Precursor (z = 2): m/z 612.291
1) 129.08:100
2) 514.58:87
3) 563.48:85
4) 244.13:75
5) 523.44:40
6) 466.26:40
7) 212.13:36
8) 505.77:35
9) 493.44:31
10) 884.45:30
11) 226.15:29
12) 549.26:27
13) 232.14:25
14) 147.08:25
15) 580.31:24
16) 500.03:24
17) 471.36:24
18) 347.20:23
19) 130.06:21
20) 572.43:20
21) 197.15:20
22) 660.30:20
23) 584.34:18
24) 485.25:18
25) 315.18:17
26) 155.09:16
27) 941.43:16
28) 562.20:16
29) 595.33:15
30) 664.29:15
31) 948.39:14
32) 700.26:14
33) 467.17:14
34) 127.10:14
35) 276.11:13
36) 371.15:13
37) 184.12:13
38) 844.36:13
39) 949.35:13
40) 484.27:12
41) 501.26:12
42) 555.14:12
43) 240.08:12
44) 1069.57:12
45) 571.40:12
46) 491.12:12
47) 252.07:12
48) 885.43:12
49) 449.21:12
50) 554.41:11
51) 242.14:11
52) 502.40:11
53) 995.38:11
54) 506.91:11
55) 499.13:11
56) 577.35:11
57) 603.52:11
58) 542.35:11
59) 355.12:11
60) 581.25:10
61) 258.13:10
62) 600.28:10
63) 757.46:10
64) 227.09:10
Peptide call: M[Oxidation]KGNLDM[Oxidation]SAPK, very strong
Monoisotopic mass: 1222.5686 Da | Intensity explained: 25% | Cleavages seen: 5 of 10
Fragment ions: y1 147.08 | y2 244.13 | y5 549.26 | y6 664.29 | y9 948.39 | b2 276.11 | y1-18 129.08 | y2-18 226.15 | b2-18 258.13 | b5-18 542.35 | y3 or b3-18 315.18 | precursor-18^2 603.52

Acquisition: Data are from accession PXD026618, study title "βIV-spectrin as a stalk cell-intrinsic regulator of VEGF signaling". The sample material stems from Mus musculus. Recorded for this sample: material: endothelial cells. Source instrument: Orbitrap Fusion Lumos. The fragment scans are low resolution (about ±0.5 m/z).